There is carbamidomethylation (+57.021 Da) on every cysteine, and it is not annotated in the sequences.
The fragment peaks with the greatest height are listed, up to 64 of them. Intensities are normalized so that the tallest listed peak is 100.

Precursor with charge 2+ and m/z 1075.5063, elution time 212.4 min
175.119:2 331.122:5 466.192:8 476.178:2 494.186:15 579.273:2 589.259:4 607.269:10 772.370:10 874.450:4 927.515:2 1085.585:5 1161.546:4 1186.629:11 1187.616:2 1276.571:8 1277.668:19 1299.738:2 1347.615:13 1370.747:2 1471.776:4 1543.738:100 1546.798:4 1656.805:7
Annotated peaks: 175.119 y1 | 874.450 y7 | 1161.546 y10 | 1347.615 y12 | 1543.738 y14 | 772.370 y14^2+ | 1656.805 y15 | 331.122 b4 | 494.186 b5 | 607.269 b6 | 1276.571 b13 | 476.178 b5-H2O | 589.259 b6-H2O | 466.192 a5 | 579.273 a6
Top candidate: DTGGYLPVADESAWAEAIER
P(correct): 0.90
Mods: none | Elemental formula: C94H140N24O34 | Theoretical neutral mass: 2148.9964 Da | Cleavages seen: 7 of 19 | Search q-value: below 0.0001 | Organism: Pseudomonas putida | Precursor neutral mass: 2148.998 Da | Order taken from the database: D1-G4, P7-V8, A9-D10, E11-A13, W14-E19

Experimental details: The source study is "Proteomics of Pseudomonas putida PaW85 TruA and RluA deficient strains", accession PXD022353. Sample organism: Pseudomonas putida KT2440. The enzyme used for digestion was trypsin. Instrument of acquisition: LTQ Orbitrap XL.